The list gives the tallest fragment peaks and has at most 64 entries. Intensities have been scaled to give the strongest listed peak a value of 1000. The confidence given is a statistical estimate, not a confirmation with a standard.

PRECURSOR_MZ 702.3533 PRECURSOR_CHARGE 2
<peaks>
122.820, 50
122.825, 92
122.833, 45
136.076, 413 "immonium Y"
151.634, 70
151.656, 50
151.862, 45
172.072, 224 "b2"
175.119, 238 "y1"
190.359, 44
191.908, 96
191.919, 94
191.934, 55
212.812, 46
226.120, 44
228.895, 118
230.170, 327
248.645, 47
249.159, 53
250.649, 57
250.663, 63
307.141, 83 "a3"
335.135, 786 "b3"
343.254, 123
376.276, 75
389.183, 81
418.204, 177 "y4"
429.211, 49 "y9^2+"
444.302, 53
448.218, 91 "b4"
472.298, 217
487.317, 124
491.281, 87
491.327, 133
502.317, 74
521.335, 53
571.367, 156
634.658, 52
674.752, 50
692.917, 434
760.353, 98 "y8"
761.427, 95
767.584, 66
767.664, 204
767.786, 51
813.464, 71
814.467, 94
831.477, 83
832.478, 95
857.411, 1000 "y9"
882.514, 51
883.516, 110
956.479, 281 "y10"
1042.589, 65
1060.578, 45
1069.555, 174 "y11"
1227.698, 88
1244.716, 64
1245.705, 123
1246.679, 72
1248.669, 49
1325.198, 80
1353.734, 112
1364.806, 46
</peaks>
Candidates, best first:
1. NGYIVPGLGDAGDR 0.99
Chemical formula: C60H94N18O21; Mass error: +5.7 ppm; Intensity explained: 43%; Bond coverage: 7 of 13; Source protein: Uracil phosphoribosyltransferase (upp, A0A508Z891); Protein positions: 191-204; Species: Lacticaseibacillus rhamnosus; Observed mass: 1402.692 Da

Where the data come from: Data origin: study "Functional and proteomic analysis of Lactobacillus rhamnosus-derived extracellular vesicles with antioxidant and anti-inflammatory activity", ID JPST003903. Sampled organism(s): Lacticaseibacillus rhamnosus. Vesicles lysed in 8 M urea, reduced with DTT, alkylated with iodoacetamide, trypsin digested, C18 desalted, TMT 6-plex labelled and pooled; nano-LC on PepMap C18 50 cm, 180 min gradient, Orbitrap Exploris 480. Cleavage enzyme: trypsin. Fragmentation technique: HCD.